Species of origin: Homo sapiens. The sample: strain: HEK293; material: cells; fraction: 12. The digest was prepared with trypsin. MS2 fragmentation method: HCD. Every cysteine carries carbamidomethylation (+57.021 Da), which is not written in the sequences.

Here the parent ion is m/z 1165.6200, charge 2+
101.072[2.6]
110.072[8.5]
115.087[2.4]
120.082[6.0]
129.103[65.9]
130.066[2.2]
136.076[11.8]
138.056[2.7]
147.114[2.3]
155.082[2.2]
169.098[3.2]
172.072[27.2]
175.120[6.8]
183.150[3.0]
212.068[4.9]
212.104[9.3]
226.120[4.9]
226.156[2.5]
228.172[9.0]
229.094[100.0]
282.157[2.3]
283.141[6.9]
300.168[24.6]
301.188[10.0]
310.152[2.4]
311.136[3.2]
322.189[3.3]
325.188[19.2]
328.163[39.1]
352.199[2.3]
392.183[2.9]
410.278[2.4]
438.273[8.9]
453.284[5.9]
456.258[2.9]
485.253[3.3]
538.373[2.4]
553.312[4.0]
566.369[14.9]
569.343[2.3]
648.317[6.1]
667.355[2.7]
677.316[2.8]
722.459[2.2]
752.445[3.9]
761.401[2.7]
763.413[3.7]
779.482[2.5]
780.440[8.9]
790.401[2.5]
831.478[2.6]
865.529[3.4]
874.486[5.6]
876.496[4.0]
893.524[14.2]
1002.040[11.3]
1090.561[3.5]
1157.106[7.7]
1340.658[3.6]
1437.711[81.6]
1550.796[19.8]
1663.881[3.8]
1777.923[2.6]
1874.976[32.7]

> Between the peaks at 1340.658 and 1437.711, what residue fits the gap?
That is a gap of 97.053, so it matches proline (P) (residue mass 97.053).

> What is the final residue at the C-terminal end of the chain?
Arginine, R.

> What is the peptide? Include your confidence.
NGGVKPNIIPSYSELIYYFR, very strong

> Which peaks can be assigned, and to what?
immonium F at 120.08; immonium Y at 136.08; b2 at 172.07; y1 at 175.12; b3-NH3 at 212.07; internal PN at 212.10; internal KP at 226.16; internal VK at 228.17; b3 at 229.09; a4 at 300.17; b4-H2O at 310.15; b4-NH3 at 311.14; y2 at 322.19; internal PNI at 325.19; b4 at 328.16; internal PNII at 438.27; internal KPNI at 453.28; b5 at 456.26; y3 at 485.25; b6 at 553.31; y4 at 648.32; b7 at 667.36; internal PSYSEL at 677.32; a8 at 752.45; y5 at 761.40; b8-NH3 at 763.41; b8 at 780.44; a9 at 865.53; y6 at 874.49; b9-NH3 at 876.50; b9 at 893.52; y16²⁺ at 1002.04; y8 at 1090.56; parent-NH3²⁺ at 1157.11; y10 at 1340.66; y11 at 1437.71; y12 at 1550.80; y13 at 1663.88; y14 at 1777.92; y15 at 1874.98

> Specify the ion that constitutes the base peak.
What appears at m/z 229.094 is b3, namely the first 3 residues (NGG), charge 1+.

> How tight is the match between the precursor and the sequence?
Referenced to the computed m/z of 1165.6126, the error is +6.3 ppm.

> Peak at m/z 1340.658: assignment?
At m/z 1340.658 the ion is y10, which denotes the last 10 residues (SYSELIYYFR), charge 1+.

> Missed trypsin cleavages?
Zero missed sites.